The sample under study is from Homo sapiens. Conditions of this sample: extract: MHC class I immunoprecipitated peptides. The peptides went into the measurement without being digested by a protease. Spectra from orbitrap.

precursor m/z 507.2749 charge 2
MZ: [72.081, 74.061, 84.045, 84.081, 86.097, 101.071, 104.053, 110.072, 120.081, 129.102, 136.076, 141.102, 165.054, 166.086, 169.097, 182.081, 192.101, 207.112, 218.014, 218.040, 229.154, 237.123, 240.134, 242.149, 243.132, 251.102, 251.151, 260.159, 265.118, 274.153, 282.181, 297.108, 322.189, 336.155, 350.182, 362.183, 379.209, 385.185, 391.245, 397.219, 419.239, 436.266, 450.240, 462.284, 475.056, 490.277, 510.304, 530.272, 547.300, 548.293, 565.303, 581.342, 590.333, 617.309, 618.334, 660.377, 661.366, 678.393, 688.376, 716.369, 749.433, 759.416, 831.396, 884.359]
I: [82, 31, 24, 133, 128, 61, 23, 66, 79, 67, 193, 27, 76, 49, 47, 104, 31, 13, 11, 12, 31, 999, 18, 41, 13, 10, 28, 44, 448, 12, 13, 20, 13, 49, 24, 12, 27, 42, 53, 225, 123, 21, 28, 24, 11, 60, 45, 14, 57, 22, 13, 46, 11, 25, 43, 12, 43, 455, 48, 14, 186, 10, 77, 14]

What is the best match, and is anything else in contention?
{"TYAPAIHQI": "confident, 99%"}

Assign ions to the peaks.
a1 at 74.061; Q-17 immonium at 84.045; L/I immonium at 86.097; Q immonium at 101.071; H immonium at 110.072; Y immonium at 136.076; int AP-28 at 141.102; int AP at 169.097; a2 at 237.123; int APA at 240.134; y2-18 at 242.149; y2-17 at 243.132; int IH at 251.151; y2 at 260.159; b2 at 265.118; int PAI at 282.181; int AIH at 322.189; b3 at 336.155; y3-18 at 379.209; y3 at 397.219; int PAIH at 419.239; y4 at 510.304; int PAIHQ at 547.300; y5 at 581.342; y6-17 at 661.366; y6 at 678.393; y7 at 749.433

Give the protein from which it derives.
AT-rich interactive domain-containing protein 2 (ARID2, Q68CP9), residues 938 to 946.

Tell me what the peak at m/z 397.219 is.
The annotation at m/z 397.219 is y3, which stands for the last 3 residues (HQI), charge 1+.